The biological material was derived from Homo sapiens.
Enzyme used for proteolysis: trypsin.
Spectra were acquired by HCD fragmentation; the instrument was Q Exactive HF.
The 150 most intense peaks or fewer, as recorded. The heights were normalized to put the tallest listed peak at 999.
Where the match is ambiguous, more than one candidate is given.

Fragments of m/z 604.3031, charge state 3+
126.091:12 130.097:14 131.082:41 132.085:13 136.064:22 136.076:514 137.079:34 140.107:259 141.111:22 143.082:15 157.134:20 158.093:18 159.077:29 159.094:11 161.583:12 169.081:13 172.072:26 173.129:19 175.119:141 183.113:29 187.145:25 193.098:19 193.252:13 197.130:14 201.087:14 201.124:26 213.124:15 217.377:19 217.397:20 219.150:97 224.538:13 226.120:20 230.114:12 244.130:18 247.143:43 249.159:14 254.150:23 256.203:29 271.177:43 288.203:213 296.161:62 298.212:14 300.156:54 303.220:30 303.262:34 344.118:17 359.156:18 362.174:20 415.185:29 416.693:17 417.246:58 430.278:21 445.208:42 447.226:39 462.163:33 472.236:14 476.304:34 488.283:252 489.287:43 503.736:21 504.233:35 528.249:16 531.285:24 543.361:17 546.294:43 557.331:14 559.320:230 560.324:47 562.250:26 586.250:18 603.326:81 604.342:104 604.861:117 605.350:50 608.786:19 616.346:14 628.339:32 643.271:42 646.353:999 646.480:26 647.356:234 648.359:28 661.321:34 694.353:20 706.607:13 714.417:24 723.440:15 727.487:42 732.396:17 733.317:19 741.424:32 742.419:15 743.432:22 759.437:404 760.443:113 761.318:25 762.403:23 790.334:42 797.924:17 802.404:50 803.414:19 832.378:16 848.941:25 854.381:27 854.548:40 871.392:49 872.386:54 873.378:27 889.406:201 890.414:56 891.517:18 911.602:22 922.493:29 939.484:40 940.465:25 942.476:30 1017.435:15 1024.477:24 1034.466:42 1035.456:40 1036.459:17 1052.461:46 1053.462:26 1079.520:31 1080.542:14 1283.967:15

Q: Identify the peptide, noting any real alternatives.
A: {"VFDK(+56.03)DGNGYISAAELR": 0.90}

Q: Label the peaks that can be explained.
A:
646.353 y6
136.076 immonium Y
759.437 y7
488.283 y4
647.356 y6+i
559.320 y5
288.203 y2
889.406 b8
175.119 y1
760.443 y7+i
219.150 a2
417.246 y3
890.414 b8+i
300.156 internal-DK(+56.03)
872.386 b8-NH3
871.392 b8-H2O
560.324 y5+i
1052.461 b9
489.287 y4+i
247.143 b2
546.294 b4
271.177 y2-NH3
445.208 b8(2+)
1034.466 b9-H2O
131.082 internal-SA-CO
1035.456 b9-NH3
447.226 internal-FDK(+56.03)
661.321 b5
137.079 immonium Y+i
741.424 y7-H2O
628.339 y6-H2O
183.113 internal-IS-H2O
922.493 y8
415.185 internal-DK(+56.03)D
159.077 internal-SA
648.359 y6+2i
562.250 internal-FDK(+56.03)D
201.124 internal-IS
172.072 internal-GN
1053.462 b9+i
1024.477 a9
362.174 b3
173.129 internal-IS-CO
158.093 y1-NH3
359.156 internal-SAAE
344.118 internal-DGNG
1036.459 b9-NH3+i
416.693 b7(2+)
832.378 b7
143.082 internal-AA
201.087 internal-AE
230.114 internal-SAA

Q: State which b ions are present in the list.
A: b2, b3, b4, b5, b7, b8 and b9.

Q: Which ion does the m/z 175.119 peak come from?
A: m/z 175.119 is due to y1, that is, the last residue (R), charge 1+.